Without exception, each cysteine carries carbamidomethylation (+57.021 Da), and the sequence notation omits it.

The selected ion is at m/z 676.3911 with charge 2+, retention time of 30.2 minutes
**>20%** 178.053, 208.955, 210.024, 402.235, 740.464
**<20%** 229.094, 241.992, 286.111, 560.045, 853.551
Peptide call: NNGNVLPLKPASK
Chance of being right: 90%
PTMs: none; Precursor mass error: +4.2 ppm; Intensity explained: 29%; Backbone bonds with an ion: 5 of 12; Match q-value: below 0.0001; Measured neutral mass: 1350.768 Da; Residues whose order the peaks leave open: N4-V5, P7-K9, P10-K13
Fragment ions:
402.235	y4+
740.464	y7+
853.551	y8+
229.094	b2+
286.111	b3+

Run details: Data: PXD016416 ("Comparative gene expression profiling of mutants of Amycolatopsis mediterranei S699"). The sample under study is from Amycolatopsis mediterranei S699. Sample details: material: cells. The protease here was trypsin. The peptides were measured on Q Exactive.